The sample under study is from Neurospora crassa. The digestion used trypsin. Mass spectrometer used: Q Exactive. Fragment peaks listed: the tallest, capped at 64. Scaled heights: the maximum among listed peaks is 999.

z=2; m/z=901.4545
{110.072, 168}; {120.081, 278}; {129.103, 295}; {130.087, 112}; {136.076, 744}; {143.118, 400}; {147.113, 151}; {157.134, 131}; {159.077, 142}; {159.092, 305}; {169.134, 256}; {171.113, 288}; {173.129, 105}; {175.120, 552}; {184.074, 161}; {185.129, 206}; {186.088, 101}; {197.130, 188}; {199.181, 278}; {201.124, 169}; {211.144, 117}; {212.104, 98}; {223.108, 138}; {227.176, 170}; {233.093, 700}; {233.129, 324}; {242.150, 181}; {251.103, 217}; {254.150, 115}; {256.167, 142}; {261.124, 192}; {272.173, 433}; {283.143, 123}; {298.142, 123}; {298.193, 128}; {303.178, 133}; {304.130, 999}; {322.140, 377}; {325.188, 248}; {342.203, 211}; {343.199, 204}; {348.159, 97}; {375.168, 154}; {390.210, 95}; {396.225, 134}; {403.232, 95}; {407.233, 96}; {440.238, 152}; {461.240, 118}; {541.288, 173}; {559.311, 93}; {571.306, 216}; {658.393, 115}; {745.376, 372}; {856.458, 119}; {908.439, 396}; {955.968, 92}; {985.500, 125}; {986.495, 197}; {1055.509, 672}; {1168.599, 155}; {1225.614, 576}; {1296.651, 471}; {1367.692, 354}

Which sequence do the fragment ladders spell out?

Precursor: m/z 901.4545; charge: 2+; neutral mass: 1800.894 Da.

y-ion ladder, read starting at the C-terminus, from H2O plus a proton (19.018):
y1 175.120: +156.102 = R
y2 303.178: +128.058 = Q
y3 440.238: +137.060 = H
y4 541.288: +101.050 = T
y6 745.376: +204.088 = a gap (could be F + G, in either order)
y7 908.439: +163.063 = Y
y8 1055.509: +147.070 = F
y9 1168.599: +113.090 = L/I
y10 1225.614: +57.015 = G
y11 1296.651: +71.037 = A
y12 1367.692: +71.041 = A
Delta mass, final y ion to intact peptide (MH+): 434.21 = an open gap

b ions read from the N-terminal end; the starting point is a proton (1.007):
b2 251.103: +250.096 = a gap (could be S + Y, in either order)
b3 322.140: +71.037 = A

From b 322.140, y 1367.692 and the neutral mass: 113.08 = L/I

What the steps support is <250.096>ALAAGLFY<204.088>THQR; they leave the rest open. Mass does not tell L from I, so L stands for either.

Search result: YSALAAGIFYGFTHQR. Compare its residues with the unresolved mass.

250.096 = YS (calculated 250.095)
204.088 = GF (calculated 204.090)
The whole peptide comes to 1800.895 Da, against 1800.894 measured.

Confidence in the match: 99%
Ions assigned:
y1	175.120
y2	303.178
y3	440.238
y4	541.288
y6	745.376
y7	908.439
y8	1055.509
y9	1168.599
y10	1225.614
y11	1296.651
y12	1367.692
b2	251.103
b3	322.140
b2-H2O	233.093
b3-H2O	304.130
a2	223.108
internal GI-CO	143.118
internal AL-CO	157.134
internal SA	159.077
internal GI	171.113
internal AL	185.129
internal AGI	242.150
internal ALA	256.167
internal SALA	343.199
imm. H	110.072
imm. F	120.081
imm. Y	136.076